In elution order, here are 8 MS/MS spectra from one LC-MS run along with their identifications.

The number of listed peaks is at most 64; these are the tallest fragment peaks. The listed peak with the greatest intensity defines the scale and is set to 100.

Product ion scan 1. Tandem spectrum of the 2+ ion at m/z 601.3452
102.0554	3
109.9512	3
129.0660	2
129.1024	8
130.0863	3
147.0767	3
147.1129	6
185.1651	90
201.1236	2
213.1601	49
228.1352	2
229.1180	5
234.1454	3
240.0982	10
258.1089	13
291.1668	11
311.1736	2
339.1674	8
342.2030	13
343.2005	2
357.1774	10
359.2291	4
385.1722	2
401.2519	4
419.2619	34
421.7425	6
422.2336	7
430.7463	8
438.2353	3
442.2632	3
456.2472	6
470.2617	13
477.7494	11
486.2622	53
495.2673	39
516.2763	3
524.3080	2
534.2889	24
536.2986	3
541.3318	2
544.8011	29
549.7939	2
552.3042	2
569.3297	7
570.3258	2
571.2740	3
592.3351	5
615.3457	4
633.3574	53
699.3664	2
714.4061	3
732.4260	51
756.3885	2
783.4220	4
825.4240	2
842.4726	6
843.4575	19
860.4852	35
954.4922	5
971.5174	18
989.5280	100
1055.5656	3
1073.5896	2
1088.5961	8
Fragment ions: {"147.1129": "y1", "234.1454": "y2", "291.1668": "y3", "419.2619": "y4", "534.2889": "y5", "633.3574": "y6", "732.4260": "y7", "860.4852": "y8", "430.7463": "y8(2+)", "989.5280": "y9", "495.2673": "y9(2+)", "1088.5961": "y10", "544.8011": "y10(2+)", "213.1601": "b2", "342.2030": "b3", "470.2617": "b4", "569.3297": "b5", "783.4220": "b7", "1055.5656": "b10", "129.1024": "y1-18", "130.0863": "y1-17", "401.2519": "y4-18", "516.2763": "y5-18", "615.3457": "y6-18", "842.4726": "y8-18", "843.4575": "y8-17", "421.7425": "y8-18(2+)", "422.2336": "y8-17(2+)", "971.5174": "y9-18", "486.2622": "y9-18(2+)", "552.3042": "b5-17", "185.1651": "a2", "442.2632": "a4", "541.3318": "a5", "592.3351": "precursor-18(2+)", "201.1236": "internal-VE-28", "228.1352": "internal-QV", "229.1180": "internal-VE", "240.0982": "internal-EQ-18", "258.1089": "internal-EQ", "339.1674": "internal-VEQ-18", "343.2005": "internal-VDK", "357.1774": "internal-VEQ", "456.2472": "internal-VEQV", "102.0554": "imm. E"}
Leading candidate: LVEQVVDKGSK (confidence 0.99)
Error: +3.7 ppm; Source protein: CDC48 cell division cycle protein family member (MMP0176, Q6M0U2); Residues: 115-125; Order taken from the database: none

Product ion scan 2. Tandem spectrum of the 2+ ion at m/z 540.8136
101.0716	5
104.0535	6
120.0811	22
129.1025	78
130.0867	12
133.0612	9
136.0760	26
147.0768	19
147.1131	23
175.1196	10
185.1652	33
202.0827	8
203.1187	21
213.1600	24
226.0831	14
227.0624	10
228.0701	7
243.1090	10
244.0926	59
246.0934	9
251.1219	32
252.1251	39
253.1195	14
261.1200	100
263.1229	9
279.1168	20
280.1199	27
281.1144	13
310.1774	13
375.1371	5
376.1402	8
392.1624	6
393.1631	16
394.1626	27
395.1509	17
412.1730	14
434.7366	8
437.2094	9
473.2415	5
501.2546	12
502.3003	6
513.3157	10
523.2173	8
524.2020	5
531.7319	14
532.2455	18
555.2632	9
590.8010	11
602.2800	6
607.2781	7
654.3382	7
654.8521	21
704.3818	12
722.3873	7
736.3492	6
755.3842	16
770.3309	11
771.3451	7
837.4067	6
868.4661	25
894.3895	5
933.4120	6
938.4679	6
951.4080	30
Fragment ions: {"175.1196": "y1", "555.2632": "y4", "654.3382": "y5", "755.3842": "y6", "868.4661": "y7", "434.7366": "y7(2+)", "213.1600": "b2", "185.1652": "a2"}
Leading candidate: VILTVHENR (confidence 0.90)
Error: +3.6 ppm; Source protein: Glycosyl transferase, group 1 (MMP0356, Q6M0B5); Residues: 137-145; Order taken from the database: V1-I2, H6-N8

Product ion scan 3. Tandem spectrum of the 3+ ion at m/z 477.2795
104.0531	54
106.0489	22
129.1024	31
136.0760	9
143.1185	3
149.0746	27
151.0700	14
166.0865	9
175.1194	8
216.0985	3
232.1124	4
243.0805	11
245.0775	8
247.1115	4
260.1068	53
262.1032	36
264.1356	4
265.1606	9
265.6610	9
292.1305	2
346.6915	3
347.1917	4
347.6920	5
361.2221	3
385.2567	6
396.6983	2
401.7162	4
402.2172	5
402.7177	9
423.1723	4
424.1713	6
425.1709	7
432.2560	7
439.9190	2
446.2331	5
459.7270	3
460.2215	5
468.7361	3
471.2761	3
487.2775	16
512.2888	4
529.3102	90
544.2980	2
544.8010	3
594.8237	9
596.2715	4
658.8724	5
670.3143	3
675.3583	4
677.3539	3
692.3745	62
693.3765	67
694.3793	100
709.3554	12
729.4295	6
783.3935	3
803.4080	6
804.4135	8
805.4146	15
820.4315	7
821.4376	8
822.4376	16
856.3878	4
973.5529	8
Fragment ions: {"175.1194": "y1", "385.2567": "y3", "729.4295": "y6", "973.5529": "y8", "487.2775": "y8(2+)", "544.2980": "y9(2+)", "594.8237": "y10(2+)", "658.8724": "y11(2+)", "471.2761": "precursor-18(3+)", "544.8010": "y9(2+) 13C"}
Leading candidate: LKTNPFSEKPIR (confidence 0.90)
Error: +5.4 ppm; Source protein: LysR family member (MMP0033, Q6M184); Residues: 24-35; Order taken from the database: P5-F6, S7-K9, P10-I11
Further peaks fit a co-eluting peptide: MQYPASVR, 2+, precursor 476.24. Ions: b2 260.1068, y3 361.2221, b3 423.1723, y4 432.2560, y5 529.3102, y6 692.3745, y7 820.4315

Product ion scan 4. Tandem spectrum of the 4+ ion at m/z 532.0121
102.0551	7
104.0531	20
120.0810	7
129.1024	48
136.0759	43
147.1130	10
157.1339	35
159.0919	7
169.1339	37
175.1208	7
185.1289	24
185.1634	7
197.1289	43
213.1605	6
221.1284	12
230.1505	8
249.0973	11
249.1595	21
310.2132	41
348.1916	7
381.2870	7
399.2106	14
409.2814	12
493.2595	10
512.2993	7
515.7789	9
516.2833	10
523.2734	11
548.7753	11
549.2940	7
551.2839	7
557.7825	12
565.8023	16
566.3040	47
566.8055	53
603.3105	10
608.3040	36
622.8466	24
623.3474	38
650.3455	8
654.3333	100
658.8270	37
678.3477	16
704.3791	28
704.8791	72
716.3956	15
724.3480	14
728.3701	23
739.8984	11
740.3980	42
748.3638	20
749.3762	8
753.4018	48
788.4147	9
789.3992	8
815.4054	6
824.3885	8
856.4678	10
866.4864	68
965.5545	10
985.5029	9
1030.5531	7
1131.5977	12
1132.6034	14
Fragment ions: {"175.1208": "y1", "399.2106": "y3", "512.2993": "y4", "728.3701": "y6", "856.4678": "y7", "985.5029": "y8", "493.2595": "y8(2+)", "557.7825": "y9(2+)", "608.3040": "y10(2+)", "658.8270": "y11(2+)", "724.3480": "y12(2+)", "824.3885": "y14(2+)", "230.1505": "b2", "678.3477": "b6", "548.7753": "y9-18(2+)", "102.0551": "imm. E", "104.0531": "imm. M", "120.0810": "imm. F"}
Leading candidate: TKTFAEMTTEEKSEISHR (confidence 0.99)
Error: +1.7 ppm; Source protein: dITP/XTP pyrophosphatase (MMP0214, Q6M0Q5); Residues: 152-169; Order taken from the database: T1-K2, T3-F4, A5-E6, S13-E14, S16-H17

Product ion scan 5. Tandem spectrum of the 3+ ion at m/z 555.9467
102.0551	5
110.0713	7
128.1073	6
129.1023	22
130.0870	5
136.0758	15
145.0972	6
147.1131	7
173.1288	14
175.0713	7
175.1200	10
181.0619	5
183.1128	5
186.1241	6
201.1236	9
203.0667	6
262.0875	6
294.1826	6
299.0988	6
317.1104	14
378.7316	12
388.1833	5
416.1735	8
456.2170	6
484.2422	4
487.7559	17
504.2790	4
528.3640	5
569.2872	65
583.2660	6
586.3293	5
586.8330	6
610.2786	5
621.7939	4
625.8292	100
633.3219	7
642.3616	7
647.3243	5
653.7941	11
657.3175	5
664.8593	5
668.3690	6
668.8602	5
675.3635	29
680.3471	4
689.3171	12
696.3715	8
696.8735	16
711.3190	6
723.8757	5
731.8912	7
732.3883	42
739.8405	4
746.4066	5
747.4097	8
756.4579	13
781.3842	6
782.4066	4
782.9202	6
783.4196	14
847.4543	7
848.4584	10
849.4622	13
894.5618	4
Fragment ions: {"175.1200": "y1", "487.7559": "y9(2+)", "569.2872": "y10(2+)", "625.8292": "y11(2+)", "675.3635": "y12(2+)", "732.3883": "y13(2+)", "203.0667": "b2", "317.1104": "b3", "723.8757": "y13-17(2+)", "299.0988": "b3-18", "175.0713": "a2", "102.0551": "imm. E", "136.0758": "imm. Y"}
Leading candidate: DSNVIYGREGITGER (confidence 0.90)
Error: +3.9 ppm; Source protein: 4-hydroxy-tetrahydrodipicolinate reductase (dapB, Q6LYR5); Residues: 186-200; Order taken from the database: D1-S2, G7-E14
Further peaks fit a co-eluting peptide: NM[+15.9949]TLEELSR, 2+, precursor 554.77. Ions: b2 262.0875, y4 504.2790, y5 633.3219, y6 746.4066, y7 847.4543

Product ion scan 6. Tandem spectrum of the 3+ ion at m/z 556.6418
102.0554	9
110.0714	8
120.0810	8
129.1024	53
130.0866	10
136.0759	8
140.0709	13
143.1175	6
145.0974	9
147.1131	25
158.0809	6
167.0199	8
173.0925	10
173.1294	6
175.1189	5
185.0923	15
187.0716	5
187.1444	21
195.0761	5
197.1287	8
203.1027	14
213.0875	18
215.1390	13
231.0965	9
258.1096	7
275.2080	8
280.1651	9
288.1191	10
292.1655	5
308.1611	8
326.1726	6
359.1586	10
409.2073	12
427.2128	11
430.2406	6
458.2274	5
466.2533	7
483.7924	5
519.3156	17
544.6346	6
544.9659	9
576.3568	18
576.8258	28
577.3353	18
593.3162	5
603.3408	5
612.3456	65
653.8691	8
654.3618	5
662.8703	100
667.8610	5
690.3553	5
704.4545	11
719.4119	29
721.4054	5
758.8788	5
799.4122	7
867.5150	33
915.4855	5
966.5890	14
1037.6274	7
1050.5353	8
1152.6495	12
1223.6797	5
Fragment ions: {"147.1131": "y1", "275.2080": "y2", "576.3568": "y5", "704.4545": "y6", "867.5150": "y7", "966.5890": "y8", "483.7924": "y8(2+)", "1037.6274": "y9", "519.3156": "y9(2+)", "1152.6495": "y10", "576.8258": "y10(2+)", "1223.6797": "y11", "612.3456": "y11(2+)", "662.8703": "y12(2+)", "719.4119": "y13(2+)", "231.0965": "b2", "129.1024": "y1-18", "130.0866": "y1-17", "280.1651": "y5-17(2+)", "603.3408": "y11-18(2+)", "653.8691": "y12-18(2+)", "654.3618": "y12-17(2+)", "213.0875": "b2-18", "326.1726": "b3-18", "427.2128": "b4-18", "102.0554": "a1", "203.1027": "a2", "145.0974": "internal-TA-28", "173.0925": "internal-TA", "187.0716": "internal-AD", "187.1444": "internal-TL-28", "197.1287": "internal-TL-18", "215.1390": "internal-TL", "258.1096": "internal-ADA", "288.1191": "internal-TAD", "292.1655": "internal-YK", "359.1586": "internal-TADA", "136.0759": "imm. Y"}
Leading candidate: ETLTADAVYKGMLKK (confidence 0.99)
Error: +4.3 ppm; Source protein: Lysine--tRNA ligase (lysS, P0CW67); Residues: 39-53; Order taken from the database: E1-T2, G11-L13

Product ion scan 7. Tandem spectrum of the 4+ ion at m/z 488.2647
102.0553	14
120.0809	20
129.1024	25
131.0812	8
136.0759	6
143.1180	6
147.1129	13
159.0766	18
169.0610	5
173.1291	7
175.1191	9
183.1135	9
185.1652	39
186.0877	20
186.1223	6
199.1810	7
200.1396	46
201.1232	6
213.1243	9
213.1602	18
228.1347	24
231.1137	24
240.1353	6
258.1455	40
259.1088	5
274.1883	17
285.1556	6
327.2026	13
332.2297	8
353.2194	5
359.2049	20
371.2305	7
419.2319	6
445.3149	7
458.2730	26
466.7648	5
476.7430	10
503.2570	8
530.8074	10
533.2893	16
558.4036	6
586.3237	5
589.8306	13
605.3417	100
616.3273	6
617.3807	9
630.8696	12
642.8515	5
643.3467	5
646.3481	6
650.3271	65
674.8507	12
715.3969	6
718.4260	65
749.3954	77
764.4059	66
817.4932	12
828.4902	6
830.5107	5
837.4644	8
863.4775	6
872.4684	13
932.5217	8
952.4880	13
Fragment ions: {"147.1129": "y1", "932.5217": "y8", "466.7648": "y8(2+)", "530.8074": "y9(2+)", "630.8696": "y11(2+)", "837.4644": "y15(2+)", "129.1024": "y1-18", "186.1223": "y2-18", "259.1088": "b2-18", "102.0553": "a1", "120.0809": "imm. F"}
Leading candidate: EFEGNITVKPNFKELGK (confidence 0.90)
Error: +2.0 ppm; Source protein: Isoleucine--tRNA ligase (ileS, Q6LX78); Residues: 861-877; Order taken from the database: E1-F2, E3-I6, T7-V8, P10-G16
Further peaks fit a co-eluting peptide: NLVFNDVR, 2+, precursor 488.77. Ions: y1 175.1191, b2 228.1347, y2 274.1883, b3 327.2026, y4 503.2570, y5 650.3271, y6 749.3954

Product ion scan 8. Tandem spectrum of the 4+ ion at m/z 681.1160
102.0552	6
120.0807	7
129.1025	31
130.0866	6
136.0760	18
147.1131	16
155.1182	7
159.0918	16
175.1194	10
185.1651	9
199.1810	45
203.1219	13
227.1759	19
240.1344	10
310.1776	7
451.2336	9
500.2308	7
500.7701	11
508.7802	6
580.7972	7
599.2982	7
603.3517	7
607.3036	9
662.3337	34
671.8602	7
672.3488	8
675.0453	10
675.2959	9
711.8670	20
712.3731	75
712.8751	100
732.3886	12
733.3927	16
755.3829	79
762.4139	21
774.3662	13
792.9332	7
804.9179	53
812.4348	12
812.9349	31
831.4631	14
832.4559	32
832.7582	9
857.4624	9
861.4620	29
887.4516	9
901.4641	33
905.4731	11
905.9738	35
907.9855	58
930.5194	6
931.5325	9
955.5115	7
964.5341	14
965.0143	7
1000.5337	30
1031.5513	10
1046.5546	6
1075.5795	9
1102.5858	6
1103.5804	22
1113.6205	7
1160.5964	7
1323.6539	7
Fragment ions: {"147.1131": "y1", "1031.5513": "y9", "1160.5964": "y10", "580.7972": "y10(2+)", "1323.6539": "y11", "662.3337": "y11(2+)", "711.8670": "y12(2+)", "755.3829": "y13(2+)", "804.9179": "y14(2+)", "861.4620": "y15(2+)", "227.1759": "b2", "901.4641": "b9", "451.2336": "b9(2+)", "1000.5337": "b10", "500.7701": "b10(2+)", "1113.6205": "b11", "129.1025": "y1-18", "130.0866": "y1-17", "199.1810": "a2", "102.0552": "imm. E", "136.0760": "imm. Y"}
Leading candidate: IIGKDSTGEVLVSVYEGTDRIENVK (confidence 0.90)
Error: +4.3 ppm; Source protein: S-layer protein outer domain-containing protein (MMP1493, Q6LX59); Residues: 163-187; Order taken from the database: G3-E9, G17-V24

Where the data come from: Species listed for the study: Nitratidesulfovibrio vulgaris str. Hildenborough and Methanococcus maripaludis S2. Recorded for this sample: treatment: monoculture; material: whole cells; medium: CCMA medium, anaerobic, 37 °C; time: stationary phase. Proteolysis: trypsin. These are HCD spectra acquired on Orbitrap Exploris 480.